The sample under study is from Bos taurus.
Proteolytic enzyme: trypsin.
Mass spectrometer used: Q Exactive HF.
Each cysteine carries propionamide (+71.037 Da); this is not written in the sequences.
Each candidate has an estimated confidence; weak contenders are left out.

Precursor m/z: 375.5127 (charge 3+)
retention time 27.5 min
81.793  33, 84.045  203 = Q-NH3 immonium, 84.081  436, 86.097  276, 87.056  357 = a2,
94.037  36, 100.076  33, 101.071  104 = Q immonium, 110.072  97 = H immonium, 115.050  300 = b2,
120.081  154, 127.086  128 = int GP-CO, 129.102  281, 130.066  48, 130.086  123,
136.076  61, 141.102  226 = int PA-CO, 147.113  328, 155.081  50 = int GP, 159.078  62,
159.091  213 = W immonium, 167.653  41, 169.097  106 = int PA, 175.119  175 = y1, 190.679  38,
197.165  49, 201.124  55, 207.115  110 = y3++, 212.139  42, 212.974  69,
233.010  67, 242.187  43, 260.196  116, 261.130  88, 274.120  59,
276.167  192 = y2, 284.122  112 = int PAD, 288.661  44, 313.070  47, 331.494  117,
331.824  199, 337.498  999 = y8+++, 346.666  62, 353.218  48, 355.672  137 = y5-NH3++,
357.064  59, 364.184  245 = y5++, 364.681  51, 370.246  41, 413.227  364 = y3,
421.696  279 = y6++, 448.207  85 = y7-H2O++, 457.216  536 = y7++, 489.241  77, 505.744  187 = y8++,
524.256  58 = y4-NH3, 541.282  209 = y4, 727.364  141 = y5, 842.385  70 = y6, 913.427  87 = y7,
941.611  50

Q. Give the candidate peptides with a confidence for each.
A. GGPADWQHTR (very high)